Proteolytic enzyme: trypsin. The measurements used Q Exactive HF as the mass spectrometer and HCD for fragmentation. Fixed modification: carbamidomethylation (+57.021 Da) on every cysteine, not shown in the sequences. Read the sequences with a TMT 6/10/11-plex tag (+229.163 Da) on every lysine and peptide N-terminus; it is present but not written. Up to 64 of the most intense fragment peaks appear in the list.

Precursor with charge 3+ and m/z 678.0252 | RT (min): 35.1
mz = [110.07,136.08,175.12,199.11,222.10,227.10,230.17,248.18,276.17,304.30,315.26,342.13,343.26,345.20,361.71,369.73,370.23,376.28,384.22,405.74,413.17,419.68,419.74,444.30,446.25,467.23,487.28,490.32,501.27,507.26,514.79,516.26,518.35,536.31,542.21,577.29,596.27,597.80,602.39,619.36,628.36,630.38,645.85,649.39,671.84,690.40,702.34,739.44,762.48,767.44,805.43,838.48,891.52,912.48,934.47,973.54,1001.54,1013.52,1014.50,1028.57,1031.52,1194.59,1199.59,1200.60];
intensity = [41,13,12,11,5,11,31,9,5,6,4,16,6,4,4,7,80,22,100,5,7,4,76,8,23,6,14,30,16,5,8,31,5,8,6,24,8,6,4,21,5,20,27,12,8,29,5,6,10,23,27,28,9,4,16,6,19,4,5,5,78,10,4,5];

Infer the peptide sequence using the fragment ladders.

Precursor record: m/z 678.0252 | charge 3+ | neutral mass 2031.054 Da.

y ions: C-terminus first, starting mass water plus a proton (19.018):
y1 376.28: +357.26 = K(+229.16)
y2 490.32: +114.04 = N
y3 619.36: +129.04 = E
y4 690.40: +71.04 = A
y5 805.43: +115.03 = D
y6 934.47: +129.04 = E
y7 1031.52: +97.05 = P
y8 1194.59: +163.07 = Y
Delta (MH+ - last y): 837.47 = a gap (residues unknown)

For the b series, read from the N-terminus and start from a proton (1.007):
b1 343.26: +342.25 = L/I with the terminal +229.16
b2 444.30: +101.04 = T
b3 630.38: +186.08 = W
b4 767.44: +137.06 = H
b5 838.48: +71.04 = A
b6 1001.54: +163.06 = Y

The match is LTWHAYPEDAENK (calculated mass 2031.047 Da). The mass differences alone cannot distinguish L from I.

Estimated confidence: almost certain
Peak assignments:
384.22 → b4(2+)
1031.52 → y7
419.74 → b5(2+)
110.07 → immonium H
516.26 → y7(2+)
230.17 → tag ion
490.32 → y2
690.40 → y4
838.48 → b5
805.43 → y5
767.44 → b4
376.28 → y1
619.36 → y3
630.38 → b3
1001.54 → b6
934.47 → y6
342.13 → int(PED)
501.27 → b6(2+)
136.08 → immonium Y
227.10 → int(PE)
199.11 → int(PE-CO)
1194.59 → y8
444.30 → b2
671.84 → b9(2+)
413.17 → int(PEDA)
597.80 → y8(2+)
973.54 → a6
739.44 → a4
343.26 → b1
542.21 → int(PEDAE)
507.26 → y7-H2O(2+)
1014.50 → y7-NH3
602.39 → a3
315.26 → a1
1013.52 → y7-H2O